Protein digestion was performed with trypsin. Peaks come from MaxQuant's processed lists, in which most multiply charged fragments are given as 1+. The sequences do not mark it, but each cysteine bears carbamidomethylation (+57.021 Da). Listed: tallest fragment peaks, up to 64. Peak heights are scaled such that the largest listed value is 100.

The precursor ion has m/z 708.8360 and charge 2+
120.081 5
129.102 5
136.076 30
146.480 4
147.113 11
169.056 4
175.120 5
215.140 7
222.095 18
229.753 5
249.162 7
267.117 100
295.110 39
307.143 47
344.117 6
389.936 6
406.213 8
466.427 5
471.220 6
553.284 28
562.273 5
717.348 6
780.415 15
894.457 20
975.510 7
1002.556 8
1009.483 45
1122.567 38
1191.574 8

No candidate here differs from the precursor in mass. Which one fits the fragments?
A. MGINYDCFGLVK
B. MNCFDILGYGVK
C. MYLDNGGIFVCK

The answer is C, MYLDNGGIFVCK.

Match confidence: 99%
Fragment assignments: {"imm. F": 120.08, "y1-H2O": 129.10, "imm. Y": 136.08, "y1": 147.11, "a2": 267.12, "b2": 295.11, "y2": 307.14, "y3": 406.21, "y4": 553.28, "y7": 780.42, "y8": 894.46, "y9": 1009.48, "y10": 1122.57}